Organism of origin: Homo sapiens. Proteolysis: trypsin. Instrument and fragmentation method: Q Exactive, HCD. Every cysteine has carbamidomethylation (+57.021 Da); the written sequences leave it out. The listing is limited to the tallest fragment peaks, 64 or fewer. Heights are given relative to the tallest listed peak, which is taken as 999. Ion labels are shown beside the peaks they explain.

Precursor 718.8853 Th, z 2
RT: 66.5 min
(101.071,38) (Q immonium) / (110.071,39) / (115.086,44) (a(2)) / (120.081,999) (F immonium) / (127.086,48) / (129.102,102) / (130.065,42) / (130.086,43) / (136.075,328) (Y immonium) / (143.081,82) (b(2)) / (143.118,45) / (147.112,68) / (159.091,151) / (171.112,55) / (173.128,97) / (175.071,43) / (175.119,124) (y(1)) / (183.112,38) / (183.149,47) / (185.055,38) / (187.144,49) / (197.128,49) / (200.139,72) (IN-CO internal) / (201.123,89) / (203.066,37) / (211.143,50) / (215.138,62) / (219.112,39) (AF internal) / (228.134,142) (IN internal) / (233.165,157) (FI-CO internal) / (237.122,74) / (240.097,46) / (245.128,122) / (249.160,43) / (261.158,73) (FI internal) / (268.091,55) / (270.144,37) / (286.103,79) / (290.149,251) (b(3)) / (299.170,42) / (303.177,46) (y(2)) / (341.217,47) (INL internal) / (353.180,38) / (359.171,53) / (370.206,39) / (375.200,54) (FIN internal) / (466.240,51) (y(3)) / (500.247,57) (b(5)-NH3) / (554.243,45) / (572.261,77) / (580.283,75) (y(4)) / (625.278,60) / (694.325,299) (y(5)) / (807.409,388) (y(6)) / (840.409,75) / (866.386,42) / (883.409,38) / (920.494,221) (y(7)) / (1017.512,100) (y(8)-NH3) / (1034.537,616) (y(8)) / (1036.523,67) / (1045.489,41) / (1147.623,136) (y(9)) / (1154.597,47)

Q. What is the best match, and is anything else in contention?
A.
- AAFINLLNNYQR (99%)